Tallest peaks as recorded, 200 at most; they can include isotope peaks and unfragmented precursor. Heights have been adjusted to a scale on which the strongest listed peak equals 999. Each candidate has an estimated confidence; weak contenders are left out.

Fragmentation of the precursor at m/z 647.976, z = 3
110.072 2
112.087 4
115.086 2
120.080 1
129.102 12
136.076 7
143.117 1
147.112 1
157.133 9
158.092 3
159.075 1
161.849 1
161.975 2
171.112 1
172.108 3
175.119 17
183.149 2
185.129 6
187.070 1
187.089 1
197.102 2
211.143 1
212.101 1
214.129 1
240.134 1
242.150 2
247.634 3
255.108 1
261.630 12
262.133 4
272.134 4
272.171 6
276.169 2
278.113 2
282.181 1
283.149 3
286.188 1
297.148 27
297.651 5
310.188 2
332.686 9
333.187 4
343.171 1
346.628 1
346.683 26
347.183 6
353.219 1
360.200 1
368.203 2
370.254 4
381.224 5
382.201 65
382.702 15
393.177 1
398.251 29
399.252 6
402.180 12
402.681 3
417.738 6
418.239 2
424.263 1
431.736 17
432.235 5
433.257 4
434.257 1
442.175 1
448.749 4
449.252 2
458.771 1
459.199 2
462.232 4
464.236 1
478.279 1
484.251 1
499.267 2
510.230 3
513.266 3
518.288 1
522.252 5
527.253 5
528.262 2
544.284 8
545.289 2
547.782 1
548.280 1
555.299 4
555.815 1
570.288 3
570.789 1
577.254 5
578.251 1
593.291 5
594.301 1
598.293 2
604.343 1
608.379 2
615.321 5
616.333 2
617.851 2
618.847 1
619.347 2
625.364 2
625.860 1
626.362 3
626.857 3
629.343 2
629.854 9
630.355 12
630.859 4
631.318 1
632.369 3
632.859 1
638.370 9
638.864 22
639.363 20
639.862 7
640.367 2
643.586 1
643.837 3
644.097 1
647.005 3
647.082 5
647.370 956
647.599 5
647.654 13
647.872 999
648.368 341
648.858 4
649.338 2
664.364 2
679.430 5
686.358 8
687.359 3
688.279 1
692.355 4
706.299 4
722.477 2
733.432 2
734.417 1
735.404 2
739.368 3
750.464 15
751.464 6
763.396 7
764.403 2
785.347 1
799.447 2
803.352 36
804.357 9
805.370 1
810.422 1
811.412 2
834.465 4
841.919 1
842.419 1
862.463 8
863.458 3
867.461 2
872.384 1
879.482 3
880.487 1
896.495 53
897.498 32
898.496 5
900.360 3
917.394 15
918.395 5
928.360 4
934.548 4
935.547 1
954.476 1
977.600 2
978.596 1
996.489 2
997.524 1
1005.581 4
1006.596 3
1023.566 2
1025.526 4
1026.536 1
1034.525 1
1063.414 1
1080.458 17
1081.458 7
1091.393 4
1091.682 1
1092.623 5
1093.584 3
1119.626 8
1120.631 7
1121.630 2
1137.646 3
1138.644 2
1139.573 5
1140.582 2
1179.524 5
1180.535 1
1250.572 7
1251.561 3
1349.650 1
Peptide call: RNGGHAVAVYNPEDETGR
Confidence: high
PTMs: none
Molecular formula: C80H124N28O29
Share of listed intensity explained: 13%
Bond coverage: 12 of 17
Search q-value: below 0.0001
Organism: Akkermansia muciniphila
Observed mass: 1940.906 Da
Order not shown by the fragments: R1-H5, T16-G17
Fragment assignments:
- 110.07: imm(H)
- 112.09: imm(R-NH3)
- 136.08: imm(Y)
- 143.12: internal AV-CO
- 158.09: y1-NH3
- 159.08: internal TG
- 171.11: internal AV
- 175.12: y1
- 212.10: internal NP
- 214.13: y2-H2O
- 261.63: b5 2+
- 262.13: b5 2+ isotope
- 278.11: internal YN
- 297.15: b6 2+
- 297.65: b6 2+ isotope
- 346.68: b7 2+
- 347.18: b7 2+ isotope
- 382.20: b8 2+
- 382.70: b8 2+ isotope
- 393.18: y7-H2O 2+
- 402.18: y7 2+
- 402.68: y7 2+ isotope
- 431.74: b9 2+
- 432.24: b9 2+ isotope
- 459.20: y8 2+
- 462.23: y4
- 513.27: b10 2+
- 522.25: b5
- 570.29: b11 2+
- 570.79: b11 2+ isotope
- 577.25: y5
- 593.29: b6
- 664.36: a7
- 692.36: b7
- 706.30: y6
- 735.40: a8
- 763.40: b8
- 764.40: b8 isotope
- 785.35: y7-H2O
- 803.35: y7
- 804.36: y7 isotope
- 805.37: b15 2+
- 834.47: a9
- 862.46: b9
- 863.46: b9 isotope
- 900.36: y8-NH3
- 917.39: y8
- 918.40: y8 isotope
- 1025.53: b10
- 1026.54: b10 isotope
- 1080.46: y9
- 1081.46: y9 isotope
- 1139.57: b11
- 1140.58: b11 isotope
- 1179.52: y10
- 1180.54: y10 isotope
- 1250.57: y11
Probable second peptide in the scan: ALGRPIAAPSANR/2 at m/z 647.37, with b2 185.13, b3 242.15, y3 360.20, b4 398.25, y5 544.28, y6 615.32, y7 686.36, b8 750.46, y9 896.50, b10 934.55, b11 1005.58, b12 1119.63

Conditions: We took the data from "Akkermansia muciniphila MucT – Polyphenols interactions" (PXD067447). Sampled organism(s): Akkermansia muciniphila ATCC BAA-835. Conditions of this sample: strain: MucT (ATCC BAA-835); material: cells; medium: basal medium; treatment: vehicle control; time: 21 h. Cleavage enzyme: trypsin. Which instrument and fragmentation? Orbitrap Exploris 480 and HCD.